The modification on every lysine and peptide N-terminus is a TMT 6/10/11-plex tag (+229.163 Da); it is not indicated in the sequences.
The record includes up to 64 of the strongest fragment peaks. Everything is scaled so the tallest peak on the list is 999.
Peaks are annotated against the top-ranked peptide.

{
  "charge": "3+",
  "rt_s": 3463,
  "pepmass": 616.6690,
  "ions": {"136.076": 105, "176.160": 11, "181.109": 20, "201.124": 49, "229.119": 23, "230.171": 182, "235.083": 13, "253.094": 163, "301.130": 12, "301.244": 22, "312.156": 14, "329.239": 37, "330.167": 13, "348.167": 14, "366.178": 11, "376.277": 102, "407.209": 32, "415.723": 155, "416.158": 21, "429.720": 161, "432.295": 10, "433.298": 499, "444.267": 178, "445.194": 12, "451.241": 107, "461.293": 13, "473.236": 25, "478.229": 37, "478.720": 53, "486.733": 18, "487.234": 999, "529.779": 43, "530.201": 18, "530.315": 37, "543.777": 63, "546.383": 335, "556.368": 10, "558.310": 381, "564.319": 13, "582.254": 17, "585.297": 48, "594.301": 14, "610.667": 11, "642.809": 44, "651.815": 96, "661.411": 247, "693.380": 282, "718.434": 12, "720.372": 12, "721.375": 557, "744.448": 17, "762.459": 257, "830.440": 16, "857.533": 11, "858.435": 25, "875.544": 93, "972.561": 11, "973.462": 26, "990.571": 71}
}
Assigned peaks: 376.28 -> y(1) +K, 433.30 -> y(2) +G, 546.38 -> y(3) +I, 661.41 -> y(4) +D, 762.46 -> y(5) +T, 875.54 -> y(6) +L, 990.57 -> y(7) +D, 564.32 -> y(8)²⁺ +H, 329.24 -> b(1) +V, 444.27 -> b(2) +D, 558.31 -> b(3) +N, 721.38 -> b(4) +Y, 858.44 -> b(5) +H, 429.72 -> b(5)²⁺, 973.46 -> b(6) +D, 487.23 -> b(6)²⁺, 543.78 -> b(7)²⁺ +L, 594.30 -> b(8)²⁺ +T, 651.82 -> b(9)²⁺ +D, 744.45 -> y(5)-H2O, 857.53 -> y(6)-H2O, 972.56 -> y(7)-H2O, 478.23 -> b(6)-H2O²⁺, 478.72 -> b(6)-NH3²⁺, 585.30 -> b(8)-H2O²⁺, 642.81 -> b(9)-H2O²⁺, 301.24 -> a(1), 530.32 -> a(3), 693.38 -> a(4), 830.44 -> a(5), 610.67 -> prec-H2O³⁺, 201.12 -> int(DL-CO), 229.12 -> int(DL), 253.09 -> int(HD), 301.13 -> int(YH), 312.16 -> int(DLT-H2O), 330.17 -> int(DLT), 366.18 -> int(HDL), 416.16 -> int(YHD), 445.19 -> int(DLTD), 530.20 -> int(DNYH), 136.08 -> Y immonium, 230.17 -> whole tag
First choice: VDNYHDLTDIGK
Certainty: confident
Modifications: only the fixed ones; Elemental formula: C76[13C]8H132N18[15N]2O26; Precursor mass error: +1.1 ppm; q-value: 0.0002; Observed mass: 1846.985 Da; Residues the ladder does not order: none

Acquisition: Source organism: Drosophila melanogaster. Recorded for this sample: run type: fraction series; strain: w1118; material: thorax (skeletal muscle), male; mixed conditions: age 1 week and 8 weeks; fraction: 12. Proteins were proteolysed with trypsin. Instrument: Orbitrap Fusion, HCD.